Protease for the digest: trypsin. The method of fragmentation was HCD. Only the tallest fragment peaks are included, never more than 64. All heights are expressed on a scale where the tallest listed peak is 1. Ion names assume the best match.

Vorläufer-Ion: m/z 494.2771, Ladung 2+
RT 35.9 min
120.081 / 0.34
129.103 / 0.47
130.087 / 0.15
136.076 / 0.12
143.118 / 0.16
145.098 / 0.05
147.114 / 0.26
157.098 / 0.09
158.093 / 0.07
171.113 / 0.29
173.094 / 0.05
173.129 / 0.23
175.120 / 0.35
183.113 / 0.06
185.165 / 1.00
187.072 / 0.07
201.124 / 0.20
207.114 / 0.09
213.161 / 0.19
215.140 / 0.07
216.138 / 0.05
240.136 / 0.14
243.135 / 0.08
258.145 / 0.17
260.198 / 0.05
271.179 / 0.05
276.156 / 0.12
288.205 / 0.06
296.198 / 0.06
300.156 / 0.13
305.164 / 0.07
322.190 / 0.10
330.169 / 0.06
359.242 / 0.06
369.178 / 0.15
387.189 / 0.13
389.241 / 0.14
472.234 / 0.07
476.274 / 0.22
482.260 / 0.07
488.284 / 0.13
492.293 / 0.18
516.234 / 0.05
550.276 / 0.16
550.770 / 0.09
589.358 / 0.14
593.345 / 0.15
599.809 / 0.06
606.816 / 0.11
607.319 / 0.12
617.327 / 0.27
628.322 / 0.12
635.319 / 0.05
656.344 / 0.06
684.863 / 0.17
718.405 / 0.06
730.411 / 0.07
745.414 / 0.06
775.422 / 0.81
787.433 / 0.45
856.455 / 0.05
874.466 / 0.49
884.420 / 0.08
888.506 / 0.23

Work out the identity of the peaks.
175.120 is y(1), 288.205 is y(2), 359.242 is y(3), 488.284 is y(4), 617.327 is y(5), 730.411 is y(6), 787.433 is y(7), 874.466 is y(8), 201.124 is b(2), 258.145 is b(3), 158.093 is y(1)-NH3, 271.179 is y(2)-NH3, 856.455 is y(8)-H2O, 183.113 is b(2)-H2O, 240.136 is b(3)-H2O, 482.260 is b(5)-H2O, 173.129 is a(2), 300.156 is GLE internal, 387.189 is SGLE internal

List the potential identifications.
LSGLEEALR
Conf.: 99%
Further peaks fit a co-eluting peptide: VLGEISLEK (2+, m/z 494.29): 147.114 is y(1), 213.161 is b(2), 276.156 is y(2), 389.241 is y(3), 476.274 is y(4), 589.358 is y(5), 718.405 is y(6), 775.422 is y(7), 888.506 is y(8)